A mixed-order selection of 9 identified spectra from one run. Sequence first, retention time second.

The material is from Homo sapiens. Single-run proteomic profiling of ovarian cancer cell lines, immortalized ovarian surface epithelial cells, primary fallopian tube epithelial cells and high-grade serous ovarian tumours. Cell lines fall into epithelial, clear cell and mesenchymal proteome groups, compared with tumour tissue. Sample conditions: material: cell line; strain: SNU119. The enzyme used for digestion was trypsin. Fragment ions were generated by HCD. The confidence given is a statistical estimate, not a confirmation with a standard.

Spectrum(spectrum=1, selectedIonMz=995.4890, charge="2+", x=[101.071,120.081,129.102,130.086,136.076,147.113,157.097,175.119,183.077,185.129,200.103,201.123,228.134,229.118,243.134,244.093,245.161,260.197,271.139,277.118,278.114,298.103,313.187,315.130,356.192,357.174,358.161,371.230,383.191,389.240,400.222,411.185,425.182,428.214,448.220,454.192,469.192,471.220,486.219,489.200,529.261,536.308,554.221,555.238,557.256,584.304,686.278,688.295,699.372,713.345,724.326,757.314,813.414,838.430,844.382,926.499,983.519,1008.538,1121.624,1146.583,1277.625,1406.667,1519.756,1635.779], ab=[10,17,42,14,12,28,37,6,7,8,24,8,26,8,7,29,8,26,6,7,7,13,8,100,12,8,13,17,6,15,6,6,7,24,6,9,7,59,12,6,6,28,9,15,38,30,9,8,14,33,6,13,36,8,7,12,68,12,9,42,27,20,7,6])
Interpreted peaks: 101.071 [immonium Q]; 120.081 [immonium F]; 129.102 [a1]; 130.086 [y1-NH3]; 136.076 [immonium Y]; 147.113 [y1]; 157.097 [b1]; 200.103 [int(AQ)]; 201.123 [int(DL-CO)]; 228.134 [b2]; 229.118 [int(DL)]; 243.134 [int(LE)]; 244.093 [int(QD)]; 260.197 [y2]; 277.118 [int(FE)]; 278.114 [int(NY)]; 315.130 [int(AQD)]; 356.192 [b3]; 357.174 [int(QDL)]; 358.161 [int(DLE)]; 371.230 [y3-H2O]; 389.240 [y3]; 425.182 [int(NYF)]; 428.214 [int(AQDL)]; 448.220 [int(YGIN)]; 454.192 [b4-NH3]; 471.220 [b4]; 486.219 [int(QDLE)]; 489.200 [int(DLEM)]; 536.308 [y4]; 554.221 [int(NYFE)]; 584.304 [b5]; 699.372 [y5]; 713.345 [b6]; 813.414 [y6]; 844.382 [b7]; 926.499 [y7]; 983.519 [y8]; 1146.583 [y9]; 1277.625 [y10]; 1406.667 [y11]; 1519.756 [y12]
Peptide matches:
* [+43.0058]-IAQDLEMYGINYFEIK | 99%
Retention time: 250.7 min

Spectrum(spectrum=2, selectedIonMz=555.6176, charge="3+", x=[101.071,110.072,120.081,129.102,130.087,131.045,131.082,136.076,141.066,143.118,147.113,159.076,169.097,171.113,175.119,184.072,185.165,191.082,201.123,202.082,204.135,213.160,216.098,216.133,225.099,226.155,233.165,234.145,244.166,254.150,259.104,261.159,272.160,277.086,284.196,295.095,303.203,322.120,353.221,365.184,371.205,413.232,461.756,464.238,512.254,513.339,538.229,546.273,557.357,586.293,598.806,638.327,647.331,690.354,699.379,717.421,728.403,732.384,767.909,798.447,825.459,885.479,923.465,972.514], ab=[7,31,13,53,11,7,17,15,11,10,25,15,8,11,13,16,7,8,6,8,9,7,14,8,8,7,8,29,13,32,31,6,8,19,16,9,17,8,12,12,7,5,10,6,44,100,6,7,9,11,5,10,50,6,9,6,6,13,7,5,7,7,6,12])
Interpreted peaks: 101.071 [immonium Q]; 110.072 [immonium H]; 129.102 [y1-H2O]; 130.087 [y1-NH3]; 131.045 [b1]; 147.113 [y1]; 184.072 [b2-H2O]; 202.082 [b2]; 216.133 [y2-H2O]; 234.145 [y2]; 259.104 [b3]; 371.205 [y3]; 586.293 [y5]; 598.806 [y11(2+)]; 638.327 [y12-H2O(2+)]; 647.331 [y12(2+)]; 699.379 [y6]; 732.384 [y14(2+)]; 767.909 [y15(2+)]; 798.447 [y7]; 885.479 [y8]; 972.514 [y9]
Peptide matches:
* [+43.0058]-SAGLPSHSSVISQHSK | 99%
Retention time: 78.1 min

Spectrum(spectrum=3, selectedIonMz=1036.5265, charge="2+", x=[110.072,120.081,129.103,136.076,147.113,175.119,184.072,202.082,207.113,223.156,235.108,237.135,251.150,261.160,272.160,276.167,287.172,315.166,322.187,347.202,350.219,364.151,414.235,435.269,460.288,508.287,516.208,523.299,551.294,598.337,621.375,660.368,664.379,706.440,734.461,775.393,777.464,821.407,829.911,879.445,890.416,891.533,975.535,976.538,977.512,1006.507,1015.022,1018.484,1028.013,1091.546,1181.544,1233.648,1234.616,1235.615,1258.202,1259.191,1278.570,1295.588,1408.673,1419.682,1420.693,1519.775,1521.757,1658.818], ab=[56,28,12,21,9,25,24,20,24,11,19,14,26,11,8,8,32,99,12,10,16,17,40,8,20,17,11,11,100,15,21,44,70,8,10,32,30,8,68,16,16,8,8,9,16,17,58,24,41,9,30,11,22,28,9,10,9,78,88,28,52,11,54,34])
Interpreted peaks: 110.072 [immonium H]; 136.076 [immonium Y]; 175.119 [y1]; 184.072 [b2-H2O]; 202.082 [b2]; 223.156 [int(HL-CO)]; 237.135 [int(VH)]; 251.150 [int(HL)]; 276.167 [y2]; 287.172 [a3]; 315.166 [b3]; 347.202 [y3]; 350.219 [int(IVH)]; 414.235 [b4]; 460.288 [y4]; 523.299 [a5]; 551.294 [b5]; 660.368 [y6]; 664.379 [b6]; 775.393 [y7]; 777.464 [b7]; 829.911 [y14(2+)]; 879.445 [y15(2+)]; 890.416 [y8]; 1018.484 [y9]; 1028.013 [prec-NH3(2+)]; 1181.544 [y10]; 1278.570 [y11-NH3]; 1295.588 [y11]; 1408.673 [y12]; 1521.757 [y13]; 1658.818 [y14]
Peptide matches:
* [+43.0058]-SAIVHLINYQDDAELATR | 99%
Retention time: 220.0 min

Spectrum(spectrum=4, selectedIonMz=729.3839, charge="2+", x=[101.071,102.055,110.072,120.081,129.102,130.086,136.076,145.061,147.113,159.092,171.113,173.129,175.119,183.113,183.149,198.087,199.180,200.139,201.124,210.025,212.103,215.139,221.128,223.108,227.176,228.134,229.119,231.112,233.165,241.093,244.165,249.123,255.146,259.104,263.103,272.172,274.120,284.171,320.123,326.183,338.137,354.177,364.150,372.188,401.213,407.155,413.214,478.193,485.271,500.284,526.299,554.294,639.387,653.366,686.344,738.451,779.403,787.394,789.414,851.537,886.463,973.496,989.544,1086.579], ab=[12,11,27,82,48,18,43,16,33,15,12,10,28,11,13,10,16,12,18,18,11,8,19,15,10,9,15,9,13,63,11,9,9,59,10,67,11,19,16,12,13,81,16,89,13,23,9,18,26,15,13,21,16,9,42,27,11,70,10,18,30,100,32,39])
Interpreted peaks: 102.055 [immonium E]; 173.129 [int(LS-CO)]; 175.119 [y1]; 183.113 [int(LS-H2O)]; 199.180 [int(LL-CO)]; 201.124 [int(LS)]; 215.139 [int(TL)]; 227.176 [int(LL)]; 229.119 [int(EV)]; 231.112 [a3]; 241.093 [b3-H2O]; 255.146 [y2-NH3]; 259.104 [b3]; 272.172 [y2]; 354.177 [b4-H2O]; 372.188 [b4]; 401.213 [y3]; 485.271 [b5]; 500.284 [y4]; 554.294 [b6-H2O]; 653.366 [b7-H2O]; 686.344 [y6]; 787.394 [y7]; 886.463 [y8]; 973.496 [y9]; 1086.579 [y10]
Peptide matches:
* [+43.0058]-GGTLLSVTGEVEPR | 99%
Retention time: 200.5 min

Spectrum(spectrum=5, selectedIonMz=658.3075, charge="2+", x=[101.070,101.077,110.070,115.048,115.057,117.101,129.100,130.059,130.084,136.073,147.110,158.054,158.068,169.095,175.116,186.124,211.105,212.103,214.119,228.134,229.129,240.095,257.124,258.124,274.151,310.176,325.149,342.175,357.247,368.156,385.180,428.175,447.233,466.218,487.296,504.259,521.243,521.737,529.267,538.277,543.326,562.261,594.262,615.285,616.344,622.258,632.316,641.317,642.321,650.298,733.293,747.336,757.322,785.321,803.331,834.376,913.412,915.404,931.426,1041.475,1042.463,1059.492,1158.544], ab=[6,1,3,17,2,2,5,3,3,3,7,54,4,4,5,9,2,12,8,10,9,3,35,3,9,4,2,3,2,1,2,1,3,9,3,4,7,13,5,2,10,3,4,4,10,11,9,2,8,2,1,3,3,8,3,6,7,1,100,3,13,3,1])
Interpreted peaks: 101.070 [immonium Q]; 110.070 [immonium H]; 130.059 [a1]; 130.084 [y1-NH3]; 136.073 [immonium Y]; 147.110 [y1]; 158.054 [b1]; 228.134 [int(VQ)]; 229.129 [a2]; 240.095 [b2-NH3]; 257.124 [b2]; 310.176 [y2]; 368.156 [b3-NH3]; 385.180 [b3]; 428.175 [int(QPSD)]; 447.233 [y3]; 466.218 [y8(2+)]; 504.259 [y4]; 521.243 [y9-H2O(2+)]; 521.737 [y9-NH3(2+)]; 615.285 [y5-NH3]; 622.258 [int(PSDQGH)]; 632.316 [y5]; 747.336 [y6]; 834.376 [y7]; 913.412 [y8-H2O]; 931.426 [y8]; 1041.475 [y9-H2O]; 1042.463 [y9-NH3]; 1059.492 [y9]; 1158.544 [y10]
Peptide matches:
* [+43.0058]-NVQPSDQGHYK | 99%
Retention time: 41.5 min

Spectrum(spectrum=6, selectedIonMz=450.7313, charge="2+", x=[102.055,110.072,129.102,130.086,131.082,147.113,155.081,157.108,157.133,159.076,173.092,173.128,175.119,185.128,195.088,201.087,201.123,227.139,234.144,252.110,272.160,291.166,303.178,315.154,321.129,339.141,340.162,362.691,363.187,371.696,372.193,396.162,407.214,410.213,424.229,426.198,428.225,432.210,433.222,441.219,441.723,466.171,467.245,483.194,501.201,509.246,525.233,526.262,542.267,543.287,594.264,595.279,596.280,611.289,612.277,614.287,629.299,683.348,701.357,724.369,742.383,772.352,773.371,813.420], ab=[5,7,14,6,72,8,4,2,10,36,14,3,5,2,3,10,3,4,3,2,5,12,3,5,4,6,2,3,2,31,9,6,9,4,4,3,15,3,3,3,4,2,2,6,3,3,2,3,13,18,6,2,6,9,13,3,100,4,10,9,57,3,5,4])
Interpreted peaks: 110.072 [immonium H]; 129.102 [y1-H2O]; 130.086 [y1-NH3]; 131.082 [a2]; 147.113 [y1]; 157.133 [int(AI-CO)]; 159.076 [b2]; 173.128 [int(IS-CO)]; 185.128 [int(AI)]; 195.088 [int(HG)]; 201.123 [int(IS)]; 234.144 [y2]; 252.110 [int(NH)]; 272.160 [b3]; 291.166 [y3]; 315.154 [y6(2+)]; 321.129 [int(SNH-H2O)]; 339.141 [int(SNH)]; 362.691 [y7-H2O(2+)]; 371.696 [y7(2+)]; 396.162 [int(SNHG)]; 407.214 [y8(2+)]; 410.213 [y4-H2O]; 428.225 [y4]; 441.723 [prec-H2O(2+)]; 542.267 [y5]; 611.289 [y6-H2O]; 612.277 [y6-NH3]; 629.299 [y6]; 724.369 [y7-H2O]; 742.383 [y7]; 813.420 [y8]
Peptide matches:
* SAISNHGSK | 99%
Retention time: 16.1 min

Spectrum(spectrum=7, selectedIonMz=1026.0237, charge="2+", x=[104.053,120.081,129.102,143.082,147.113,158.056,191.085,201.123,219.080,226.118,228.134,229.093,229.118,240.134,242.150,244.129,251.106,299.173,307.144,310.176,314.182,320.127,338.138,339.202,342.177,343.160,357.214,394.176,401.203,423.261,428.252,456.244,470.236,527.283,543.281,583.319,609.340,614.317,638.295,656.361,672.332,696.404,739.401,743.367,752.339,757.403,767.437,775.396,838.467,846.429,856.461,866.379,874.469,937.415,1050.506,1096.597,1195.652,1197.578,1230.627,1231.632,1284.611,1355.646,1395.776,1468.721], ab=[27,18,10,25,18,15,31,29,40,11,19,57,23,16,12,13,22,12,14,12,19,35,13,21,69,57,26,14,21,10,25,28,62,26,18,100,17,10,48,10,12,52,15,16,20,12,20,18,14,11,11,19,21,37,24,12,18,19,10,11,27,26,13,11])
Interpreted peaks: 120.081 [immonium F]; 129.102 [y1-H2O]; 147.113 [y1]; 158.056 [b1]; 229.093 [b2]; 242.150 [int(IQ)]; 299.173 [int(LAN)]; 307.144 [y2]; 314.182 [a3]; 342.177 [b3]; 394.176 [y3]; 470.236 [b4]; 583.319 [b5]; 638.295 [y5]; 696.404 [b6]; 752.339 [y6]; 767.437 [b7]; 846.429 [y15-H2O(2+)]; 866.379 [y7]; 937.415 [y8]; 1050.506 [y9]; 1197.578 [y10]; 1284.611 [y11]; 1355.646 [y12]; 1468.721 [y13]
Peptide matches:
* [+43.0058]-NAIQLLASFLANNPFSC[+57.0215]K | 99%
Retention time: 260.6 min

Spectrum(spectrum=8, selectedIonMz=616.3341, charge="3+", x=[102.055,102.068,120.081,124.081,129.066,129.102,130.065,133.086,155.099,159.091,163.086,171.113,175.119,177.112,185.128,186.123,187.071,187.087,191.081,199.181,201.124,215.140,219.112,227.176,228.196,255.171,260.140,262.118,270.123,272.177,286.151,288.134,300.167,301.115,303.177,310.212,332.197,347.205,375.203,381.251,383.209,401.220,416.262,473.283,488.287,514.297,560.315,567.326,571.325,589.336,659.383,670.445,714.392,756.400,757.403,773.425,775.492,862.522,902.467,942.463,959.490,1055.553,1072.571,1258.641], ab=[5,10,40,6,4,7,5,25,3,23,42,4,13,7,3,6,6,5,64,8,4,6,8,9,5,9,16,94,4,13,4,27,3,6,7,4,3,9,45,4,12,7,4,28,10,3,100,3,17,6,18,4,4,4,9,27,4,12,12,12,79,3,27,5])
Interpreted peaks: 102.055 [immonium E]; 120.081 [immonium F]; 159.091 [immonium W]; 163.086 [a1]; 171.113 [int(IG)]; 175.119 [y1]; 185.128 [int(AL)]; 187.071 [int(GE)]; 191.081 [b1]; 199.181 [int(LI-CO)]; 215.140 [int(IT)]; 227.176 [int(LI)]; 260.140 [int(TW-CO)]; 262.118 [b2]; 270.123 [int(TW-H2O)]; 286.151 [y2-NH3]; 288.134 [int(TW)]; 301.115 [int(GEN)]; 303.177 [y2]; 347.205 [a3]; 375.203 [b3]; 383.209 [int(ITW-H2O)]; 401.220 [int(ITW)]; 416.262 [y3]; 473.283 [y4]; 488.287 [b4]; 560.315 [y5]; 571.325 [b5-H2O]; 589.336 [b5]; 659.383 [y6]; 756.400 [y7-NH3]; 757.403 [b6-H2O]; 773.425 [y7]; 902.467 [y8]; 942.463 [y9-NH3]; 959.490 [y9]; 1055.553 [y10-NH3]; 1072.571 [y10]
Peptide matches:
* [+43.0058]-FALITWIGENVSGLQR | 99%
Retention time: 258.1 min

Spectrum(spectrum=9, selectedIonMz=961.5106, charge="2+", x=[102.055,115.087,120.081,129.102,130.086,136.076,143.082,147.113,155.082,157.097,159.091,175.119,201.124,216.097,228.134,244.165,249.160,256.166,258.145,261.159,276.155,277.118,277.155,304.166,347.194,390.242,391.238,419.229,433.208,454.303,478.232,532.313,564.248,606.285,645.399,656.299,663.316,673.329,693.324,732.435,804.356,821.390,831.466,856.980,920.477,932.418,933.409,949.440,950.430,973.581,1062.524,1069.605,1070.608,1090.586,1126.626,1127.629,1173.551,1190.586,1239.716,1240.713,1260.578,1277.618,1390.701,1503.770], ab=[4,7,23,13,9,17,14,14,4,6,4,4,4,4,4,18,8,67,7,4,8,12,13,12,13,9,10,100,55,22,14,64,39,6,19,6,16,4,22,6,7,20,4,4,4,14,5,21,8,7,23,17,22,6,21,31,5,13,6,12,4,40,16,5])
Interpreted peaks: 102.055 [immonium E]; 115.087 [a1]; 129.102 [y1-H2O]; 130.086 [y1-NH3]; 136.076 [immonium Y]; 143.082 [b1]; 147.113 [y1]; 201.124 [int(LS)]; 216.097 [int(SQ)]; 249.160 [int(LY-CO)]; 256.166 [b2]; 258.145 [y2-H2O]; 276.155 [y2]; 277.155 [int(LY)]; 347.194 [y3]; 391.238 [a3]; 419.229 [b3]; 478.232 [y4]; 532.313 [b4]; 645.399 [b5]; 693.324 [y6]; 732.435 [b6]; 804.356 [y7-NH3]; 821.390 [y7]; 932.418 [y8-NH3]; 949.440 [y8]; 973.581 [b8]; 1062.524 [y9]; 1173.551 [y10-NH3]; 1190.586 [y10]; 1260.578 [y11-NH3]; 1277.618 [y11]; 1390.701 [y12]; 1503.770 [y13]
Peptide matches:
* [+43.0058]-VLYLLSQLQQSQMAEK | 99%
Retention time: 256.0 min